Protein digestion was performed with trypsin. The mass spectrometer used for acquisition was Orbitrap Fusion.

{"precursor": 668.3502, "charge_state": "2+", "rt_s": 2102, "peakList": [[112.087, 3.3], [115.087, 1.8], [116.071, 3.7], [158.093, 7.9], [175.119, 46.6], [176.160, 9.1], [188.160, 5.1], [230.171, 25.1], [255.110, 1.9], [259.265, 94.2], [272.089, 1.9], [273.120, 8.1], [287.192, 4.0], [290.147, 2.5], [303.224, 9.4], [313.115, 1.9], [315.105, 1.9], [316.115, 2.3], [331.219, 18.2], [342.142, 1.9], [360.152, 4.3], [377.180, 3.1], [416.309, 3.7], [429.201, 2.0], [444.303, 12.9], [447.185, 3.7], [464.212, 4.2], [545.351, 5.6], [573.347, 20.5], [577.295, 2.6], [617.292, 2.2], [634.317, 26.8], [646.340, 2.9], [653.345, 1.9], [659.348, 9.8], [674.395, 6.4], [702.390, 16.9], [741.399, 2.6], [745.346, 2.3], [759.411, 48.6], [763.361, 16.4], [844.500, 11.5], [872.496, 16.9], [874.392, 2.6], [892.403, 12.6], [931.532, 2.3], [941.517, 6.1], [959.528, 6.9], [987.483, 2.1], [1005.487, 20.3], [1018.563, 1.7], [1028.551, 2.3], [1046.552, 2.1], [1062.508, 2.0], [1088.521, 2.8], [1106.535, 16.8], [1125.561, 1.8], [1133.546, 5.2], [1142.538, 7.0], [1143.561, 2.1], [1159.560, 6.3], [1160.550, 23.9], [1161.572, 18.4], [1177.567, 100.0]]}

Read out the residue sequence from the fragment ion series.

The precursor's neutral mass is 1334.686 Da, given m/z 668.3502 and charge 2+.

The y-ion series, read from the C-terminus, with a start of 19.018 (water plus a proton):
y1 175.119: +156.101 = R
y2 290.147: +115.028 = D
y3 377.180: +87.033 = S
y4 464.212: +87.032 = S
y5 577.295: +113.083 = L/I
y6 634.317: +57.022 = G
y7 763.361: +129.044 = E
y8 892.403: +129.042 = E
y9 1005.487: +113.084 = L/I
How far from the last y ion to MH+? 330.21 = T with the terminal +229.16

The b series is read from the N-terminus and starts from a proton (1.007):
b1 331.219: +330.212 = T with the terminal +229.16
b2 444.303: +113.084 = L/I
b3 573.347: +129.044 = E
b4 702.390: +129.043 = E
b5 759.411: +57.021 = G
b6 872.496: +113.085 = L/I
b7 959.528: +87.032 = S
b8 1046.552: +87.024 = S
Difference between MH+ less water and the last b ion: 271.13 = a gap consistent with D + R

[TMT6plex]-TLEEGLSSDR is the matched peptide, and its calculated mass is 1334.688 Da. Telling L from I takes more than these masses.

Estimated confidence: very strong
Peak assignments:
* 112.09 = immonium R-NH3
* 158.09 = y1-NH3
* 175.12 = y1
* 230.17 = cleaved tag
* 273.12 = y2-NH3
* 290.15 = y2
* 303.22 = a1
* 316.12 = EEG internal
* 331.22 = b1
* 360.15 = y3-NH3
* 377.18 = y3
* 416.31 = a2
* 429.20 = LEEG internal
* 444.30 = b2
* 447.19 = y4-NH3
* 464.21 = y4
* 545.35 = a3
* 573.35 = b3
* 577.30 = y5
* 617.29 = y6-NH3
* 634.32 = y6
* 659.35 = parent-H2O^2
* 674.40 = a4
* 702.39 = b4
* 741.40 = b5-H2O
* 745.35 = y7-H2O
* 759.41 = b5
* 763.36 = y7
* 844.50 = a6
* 872.50 = b6
* 874.39 = y8-H2O
* 892.40 = y8
* 931.53 = a7
* 941.52 = b7-H2O
* 959.53 = b7
* 987.48 = y9-H2O
* 1005.49 = y9
* 1018.56 = a8
* 1028.55 = b8-H2O
* 1046.55 = b8